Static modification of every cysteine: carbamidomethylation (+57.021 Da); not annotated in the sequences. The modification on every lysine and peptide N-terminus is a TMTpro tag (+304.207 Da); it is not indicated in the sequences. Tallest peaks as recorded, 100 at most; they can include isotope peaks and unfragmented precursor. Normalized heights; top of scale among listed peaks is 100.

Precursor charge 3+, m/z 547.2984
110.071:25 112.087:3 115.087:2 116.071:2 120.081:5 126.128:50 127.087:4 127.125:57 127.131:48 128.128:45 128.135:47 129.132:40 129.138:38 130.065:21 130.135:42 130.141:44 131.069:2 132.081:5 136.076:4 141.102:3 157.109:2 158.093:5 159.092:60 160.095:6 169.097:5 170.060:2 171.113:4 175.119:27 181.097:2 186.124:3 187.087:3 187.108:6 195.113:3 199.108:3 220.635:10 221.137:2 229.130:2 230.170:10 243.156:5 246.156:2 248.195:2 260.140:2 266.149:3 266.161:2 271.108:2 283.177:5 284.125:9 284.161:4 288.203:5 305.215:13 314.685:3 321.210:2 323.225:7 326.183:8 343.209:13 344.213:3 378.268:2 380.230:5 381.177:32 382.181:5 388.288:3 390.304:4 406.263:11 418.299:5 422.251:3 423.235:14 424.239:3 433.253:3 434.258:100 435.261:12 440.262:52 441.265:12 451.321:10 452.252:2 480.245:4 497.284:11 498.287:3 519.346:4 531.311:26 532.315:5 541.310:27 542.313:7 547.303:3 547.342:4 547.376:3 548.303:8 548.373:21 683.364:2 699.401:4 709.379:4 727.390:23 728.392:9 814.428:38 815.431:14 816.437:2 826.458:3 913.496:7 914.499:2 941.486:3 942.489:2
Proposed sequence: EPPADVWTPPAR
Confidence: confident
Modifications: only the fixed ones
Elemental formula: C69[13C]7H115N17[15N]2O21
Monoisotopic mass: 1638.8690 Da
Error: +2.6 ppm
Matched intensity: 82%
Backbone bonds with an ion: 10 of 11
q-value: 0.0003
Protein: E3 ubiquitin/ISG15 ligase TRIM25 (TRIM25, Q14258)
Residues: 84-95
Taxon: Homo sapiens
Precursor neutral mass: 1638.873 Da
What each peak is: 434.258 b1, 159.092 imm W, 127.125 reporter, 440.262 y4, 126.128 reporter, 127.131 reporter, 128.135 reporter, 128.128 reporter, 130.141 reporter, 130.135 reporter, 129.132 reporter, 814.428 b5, 129.138 reporter, 381.177 int PPAD, 541.310 y5, 175.119 y1, 531.311 b2, 727.390 y6, 423.235 y4-NH3, 815.431 b5 13C, 305.215 intact tag, 343.209 y3, 441.265 y4 13C, 435.261 b1 13C, 406.263 a1, 220.635 y4(2+), 284.125 int PAD, 728.392 y6 13C, 326.183 y3-NH3, 542.313 y5 13C, 913.496 b6, 160.095 imm W 13C, 382.181 int PPAD 13C, 532.315 b2 13C, 169.097 int PA, 158.093 y1-NH3, 709.379 y6-H2O, 699.401 b4, 480.245 int PPADV, 171.113 int TP-CO, 424.239 y4-NH3 13C, 266.149 int PPA, 112.087 imm R-NH3, 344.213 y3 13C, 199.108 int TP, 826.458 y7, 195.113 int PP, 141.102 int PA-CO, 941.486 y8, 422.251 y4-H2O, 914.499 b6 13C, 229.130 y2-NH3, 816.437 b5 13C2, 942.489 y8 13C, 221.137 y4(2+) 13C, 181.097 int TP-H2O, 157.109 y1-H2O, 246.156 y2

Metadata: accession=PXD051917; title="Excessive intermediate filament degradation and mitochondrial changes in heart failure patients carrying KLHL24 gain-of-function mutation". The sample was sourced from Homo sapiens. The protease here was trypsin. Acquired on Orbitrap Exploris 480 with HCD.